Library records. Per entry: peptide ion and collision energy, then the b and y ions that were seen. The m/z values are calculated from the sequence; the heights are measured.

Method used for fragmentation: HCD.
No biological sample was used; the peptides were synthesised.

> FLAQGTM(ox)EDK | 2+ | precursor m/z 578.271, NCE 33
• pico 147.11 intens. 7 y1
• pico 261.16 intens. 72 b2
• pico 262.14 intens. 12 y2
• pico 332.20 intens. 10 b3
• pico 391.18 intens. 6 y3
• pico 412.68 intens. 3 y7++
• pico 448.19 intens. 5 y8++
• pico 538.22 intens. 8 y4
• pico 618.32 intens. 2 b6
• pico 639.27 intens. 7 y5
• pico 696.29 intens. 64 y6
• pico 824.35 intens. 20 y7
• pico 895.38 intens. 100 y8
• pico 1008.47 intens. 13 y9

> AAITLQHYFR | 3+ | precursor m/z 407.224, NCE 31
• pico 143.08 intens. 27 b2
• pico 175.12 intens. 41 y1
• pico 311.66 intens. 5 y4++
• pico 322.19 intens. 21 y2
• pico 357.21 intens. 1 b4
• pico 375.69 intens. 3 y5++
• pico 432.23 intens. 25 y6++
• pico 482.75 intens. 100 y7++
• pico 485.25 intens. 21 y3
• pico 539.30 intens. 31 y8++
• pico 574.81 intens. 12 y9++
• pico 622.31 intens. 42 y4
• pico 750.37 intens. 25 y5
• pico 863.45 intens. 24 y6
• pico 964.50 intens. 20 y7

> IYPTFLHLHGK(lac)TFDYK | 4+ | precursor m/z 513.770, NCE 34
• pico 147.11 intens. 35 y1
• pico 277.15 intens. 15 b2
• pico 310.18 intens. 100 y2
• pico 425.20 intens. 9 y3
• pico 437.22 intens. 4 y6++
• pico 534.26 intens. 7 y8++
• pico 572.27 intens. 7 y4
• pico 590.80 intens. 2 y9++
• pico 592.64 intens. 13 y14+++
• pico 659.33 intens. 17 y10++
• pico 673.32 intens. 9 y5
• pico 715.88 intens. 13 y11++
• pico 789.41 intens. 27 y12++
• pico 839.93 intens. 28 y13++
• pico 873.44 intens. 5 y6
• pico 888.46 intens. 3 y14++
• pico 930.46 intens. 33 y7
• pico 1067.52 intens. 34 y8
• pico 1180.60 intens. 17 y9
• pico 1317.66 intens. 5 y10

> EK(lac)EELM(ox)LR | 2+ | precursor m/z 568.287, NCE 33
• pico 175.12 intens. 26 y1
• pico 274.66 intens. 1 y4++
• pico 288.20 intens. 21 y2
• pico 330.17 intens. 17 b2
• pico 435.24 intens. 29 y3
• pico 459.21 intens. 4 b3
• pico 503.77 intens. 6 y7++
• pico 548.32 intens. 35 y4
• pico 677.37 intens. 54 y5
• pico 806.41 intens. 100 y6
• pico 1006.52 intens. 2 y7

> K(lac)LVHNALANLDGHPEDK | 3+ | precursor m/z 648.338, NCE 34
• pico 147.11 intens. 6 y1
• pico 314.21 intens. 52 b2
• pico 413.28 intens. 17 b3
• pico 697.34 intens. 5 y13++
• pico 765.87 intens. 39 y14++
• pico 815.40 intens. 100 y15++
• pico 841.44 intens. 1 b15++
• pico 871.94 intens. 11 y16++
• pico 1393.67 intens. 2 y13
• pico 1530.73 intens. 2 y14

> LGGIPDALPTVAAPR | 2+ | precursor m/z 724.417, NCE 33
• pico 171.11 intens. 6 b2
• pico 175.12 intens. 7 y1
• pico 228.13 intens. 30 b3
• pico 272.17 intens. 2 y2
• pico 341.22 intens. 3 b4
• pico 343.21 intens. 2 y3
• pico 356.21 intens. 2 y7++
• pico 414.25 intens. 3 y4
• pico 513.31 intens. 1 y5
• pico 554.31 intens. 4 y11++
• pico 610.85 intens. 1 y12++
• pico 614.36 intens. 2 y6
• pico 624.34 intens. 2 b7
• pico 711.41 intens. 60 y7
• pico 737.42 intens. 1 b8
• pico 824.50 intens. 8 y8
• pico 895.54 intens. 16 y9
• pico 1010.56 intens. 6 y10
• pico 1105.63 intens. 1 b12
• pico 1107.62 intens. 100 y11

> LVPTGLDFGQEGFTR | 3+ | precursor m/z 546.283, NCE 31
• pico 175.12 intens. 43 y1
• pico 213.16 intens. 27 b2
• pico 240.63 intens. 3 y4++
• pico 276.17 intens. 34 y2
• pico 305.15 intens. 1 y5++
• pico 310.21 intens. 2 b3
• pico 369.18 intens. 5 y6++
• pico 411.26 intens. 1 b4
• pico 423.24 intens. 12 y3
• pico 468.28 intens. 7 b5
• pico 471.23 intens. 2 y8++
• pico 480.26 intens. 100 y4
• pico 581.37 intens. 10 b6
• pico 609.30 intens. 68 y5
• pico 696.39 intens. 4 b7
• pico 712.84 intens. 50 y13++
• pico 737.36 intens. 15 y6
• pico 762.38 intens. 7 y14++
• pico 794.38 intens. 38 y7
• pico 843.46 intens. 1 b8
• pico 941.45 intens. 16 y8
• pico 1056.47 intens. 18 y9
• pico 1157.58 intens. 2 b11
• pico 1169.56 intens. 2 y10
• pico 1226.58 intens. 13 y11
• pico 1327.63 intens. 5 y12

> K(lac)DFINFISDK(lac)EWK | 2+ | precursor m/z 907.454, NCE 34
• pico 147.11 intens. 41 y1
• pico 316.15 intens. 42 b2
• pico 333.19 intens. 17 y2
• pico 463.22 intens. 100 b3
• pico 662.35 intens. 16 y4
• pico 864.41 intens. 32 y6
• pico 977.49 intens. 28 y7
• pico 1124.56 intens. 24 y8
• pico 1238.61 intens. 28 y9
• pico 1351.69 intens. 14 y10

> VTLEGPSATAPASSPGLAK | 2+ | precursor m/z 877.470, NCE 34
• pico 147.11 intens. 12 y1
• pico 201.12 intens. 18 b2
• pico 218.15 intens. 9 y2
• pico 314.21 intens. 5 b3
• pico 331.23 intens. 1 y3
• pico 388.26 intens. 2 y4
• pico 414.23 intens. 2 y9++
• pico 443.25 intens. 3 b4
• pico 485.31 intens. 57 y5
• pico 572.34 intens. 15 y6
• pico 627.84 intens. 2 y14++
• pico 659.37 intens. 14 y7
• pico 730.41 intens. 3 y8
• pico 827.46 intens. 100 y9
• pico 898.50 intens. 31 y10
• pico 999.55 intens. 37 y11
• pico 1070.58 intens. 13 y12
• pico 1157.62 intens. 8 y13
• pico 1254.67 intens. 27 y14
• pico 1311.69 intens. 27 y15
• pico 1553.82 intens. 2 y17

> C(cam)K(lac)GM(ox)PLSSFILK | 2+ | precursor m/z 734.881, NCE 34
• pico 147.11 intens. 59 y1
• pico 260.20 intens. 51 y2
• pico 373.28 intens. 18 y3
• pico 418.18 intens. 100 b3
• pico 520.35 intens. 43 y4
• pico 775.35 intens. 3 b6
• pico 1108.61 intens. 98 y10

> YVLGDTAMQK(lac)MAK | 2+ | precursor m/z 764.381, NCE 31
• pico 147.11 intens. 42 y1
• pico 218.15 intens. 9 y2
• pico 263.14 intens. 100 b2
• pico 349.19 intens. 9 y3
• pico 376.22 intens. 7 b3
• pico 433.24 intens. 3 b4
• pico 548.27 intens. 3 b5
• pico 549.31 intens. 31 y4
• pico 590.29 intens. 1 b10++
• pico 633.32 intens. 5 y11++
• pico 649.32 intens. 1 b6
• pico 677.37 intens. 12 y5
• pico 691.33 intens. 1 b12++
• pico 808.41 intens. 27 y6
• pico 851.40 intens. 1 b8
• pico 879.44 intens. 15 y7
• pico 980.49 intens. 14 y8
• pico 1095.52 intens. 6 y9
• pico 1152.54 intens. 20 y10
• pico 1179.57 intens. 3 b10
• pico 1265.62 intens. 18 y11

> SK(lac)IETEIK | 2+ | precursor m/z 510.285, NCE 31
• pico 147.11 intens. 22 y1
• pico 260.20 intens. 29 y2
• pico 288.16 intens. 69 b2
• pico 366.71 intens. 1 y6++
• pico 389.24 intens. 4 y3
• pico 401.24 intens. 10 b3
• pico 466.77 intens. 9 y7++
• pico 490.29 intens. 18 y4
• pico 530.28 intens. 3 b4
• pico 619.33 intens. 39 y5
• pico 631.33 intens. 1 b5
• pico 732.41 intens. 100 y6
• pico 760.37 intens. 1 b6
• pico 932.53 intens. 3 y7

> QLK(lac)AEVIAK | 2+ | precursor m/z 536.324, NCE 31
• pico 147.11 intens. 70 y1
• pico 218.15 intens. 83 y2
• pico 242.15 intens. 19 b2
• pico 331.23 intens. 33 y3
• pico 415.75 intens. 32 y7++
• pico 430.30 intens. 32 y4
• pico 472.29 intens. 16 y8++
• pico 513.30 intens. 7 b4
• pico 559.34 intens. 40 y5
• pico 630.38 intens. 100 y6
• pico 642.35 intens. 6 b5
• pico 741.41 intens. 3 b6
• pico 830.50 intens. 57 y7
• pico 854.50 intens. 3 b7
• pico 925.54 intens. 3 b8
• pico 943.58 intens. 2 y8

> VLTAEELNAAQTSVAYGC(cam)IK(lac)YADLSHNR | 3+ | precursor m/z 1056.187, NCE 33
• pico 175.12 intens. 37 y1
• pico 213.16 intens. 63 b2
• pico 289.16 intens. 23 y2
• pico 314.21 intens. 39 b3
• pico 385.24 intens. 5 b4
• pico 426.22 intens. 23 y3
• pico 513.25 intens. 45 y4
• pico 514.29 intens. 6 b5
• pico 588.29 intens. 8 y9++
• pico 626.34 intens. 92 y5
• pico 643.33 intens. 18 b6
• pico 741.36 intens. 38 y6
• pico 812.40 intens. 58 y7
• pico 941.49 intens. 11 b9
• pico 975.46 intens. 100 y8
• pico 1175.58 intens. 70 y9
• pico 1206.07 intens. 16 y21++
• pico 1288.66 intens. 35 y10
• pico 1505.72 intens. 23 y12
• pico 1534.24 intens. 77 y27++
• pico 1668.78 intens. 7 y13